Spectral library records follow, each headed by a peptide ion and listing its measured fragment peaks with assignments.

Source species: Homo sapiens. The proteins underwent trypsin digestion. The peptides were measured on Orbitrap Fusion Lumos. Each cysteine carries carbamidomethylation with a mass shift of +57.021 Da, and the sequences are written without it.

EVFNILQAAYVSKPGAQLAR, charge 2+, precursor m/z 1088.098
175.118 [12%] y1+
200.139 [6%]
201.123 [11%] a2+
229.118 [9%] b2+
234.123 [5%] int. FN-CO
262.118 [32%] int. FN
330.182 [5%]
358.178 [8%] b3-H2O+
361.187 [5%] int. VFN
375.202 [11%] int. FNI
376.187 [7%] b3+
444.224 [6%]
472.217 [8%] b4-H2O+
474.273 [5%] int. VFNI
487.301 [10%] y4+
490.231 [31%] b4+
558.298 [7%]
575.318 [13%] a5+
585.304 [17%] b5-H2O+
586.295 [12%] b5-NH3+
603.314 [35%] b5+
688.396 [5%]
698.388 [7%] b6-H2O+
699.378 [7%] b6-NH3+
712.412 [85%] y7+
716.393 [9%] b6+
721.888 [7%] y14-NH3++
731.369 [7%]
786.950 [7%] y15++
787.432 [7%]
840.502 [22%] y8+
844.459 [7%] b7+
897.488 [5%] b8-H2O+
898.473 [5%] b8-NH3+
901.011 [7%]
915.498 [12%] b8+
927.539 [59%] y9+
931.477 [5%]
974.041 [6%] y18++
974.545 [9%] y18++ M+1
986.530 [7%] b9+
987.516 [6%]
1026.608 [42%] y10+
1044.572 [7%]
1079.074 [5%]
1079.595 [15%] p-NH3++
1173.623 [9%]
1189.671 [52%] y11+
1260.710 [73%] y12+
1267.671 [6%]
1274.661 [7%]
1331.736 [100%] y13+
1366.251 [6%]
1442.800 [13%]
1443.787 [13%]
1444.770 [14%]
1459.805 [69%] y14+
1545.786 [6%]
1555.884 [5%] y15-NH3+
1556.852 [5%]
1569.067 [5%]
1572.892 [68%] y15+
1685.958 [5%] y16+
1686.998 [6%]
Match confidence: 99%